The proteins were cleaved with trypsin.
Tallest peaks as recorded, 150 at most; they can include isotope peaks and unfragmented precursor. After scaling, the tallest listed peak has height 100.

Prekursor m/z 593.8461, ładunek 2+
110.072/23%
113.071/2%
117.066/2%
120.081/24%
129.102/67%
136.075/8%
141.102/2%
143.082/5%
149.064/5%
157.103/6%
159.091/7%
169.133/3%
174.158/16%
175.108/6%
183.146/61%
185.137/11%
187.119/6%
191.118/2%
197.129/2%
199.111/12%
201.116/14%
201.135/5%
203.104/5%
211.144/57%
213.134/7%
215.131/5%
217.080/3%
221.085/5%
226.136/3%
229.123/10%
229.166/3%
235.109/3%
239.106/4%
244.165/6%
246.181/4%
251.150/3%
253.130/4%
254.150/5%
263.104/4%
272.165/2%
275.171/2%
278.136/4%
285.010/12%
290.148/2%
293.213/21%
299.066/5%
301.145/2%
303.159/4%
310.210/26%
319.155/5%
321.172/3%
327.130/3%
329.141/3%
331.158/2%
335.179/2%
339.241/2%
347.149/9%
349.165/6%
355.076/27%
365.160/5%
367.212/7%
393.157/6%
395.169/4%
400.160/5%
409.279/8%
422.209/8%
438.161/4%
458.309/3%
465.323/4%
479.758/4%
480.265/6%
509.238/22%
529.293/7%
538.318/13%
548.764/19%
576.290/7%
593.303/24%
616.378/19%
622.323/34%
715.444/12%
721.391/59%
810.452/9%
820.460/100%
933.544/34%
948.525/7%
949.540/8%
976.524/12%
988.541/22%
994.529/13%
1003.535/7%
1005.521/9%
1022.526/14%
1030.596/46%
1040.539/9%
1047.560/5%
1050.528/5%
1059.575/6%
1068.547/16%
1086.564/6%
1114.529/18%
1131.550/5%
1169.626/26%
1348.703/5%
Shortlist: {"GVPLVVISSGMK": "near certain, 99%"}
Modifications: none; Calculated mass: 1185.6791 Da; Precursor error: -1.2 ppm
Explained peaks: 820.460 is y8; 129.102 is a2; 721.391 is y7; 1030.596 is y10; 622.323 is y6; 933.544 is y9; 509.238 is y5; 422.209 is y4; 409.279 is internal-VPLV; 254.150 is b3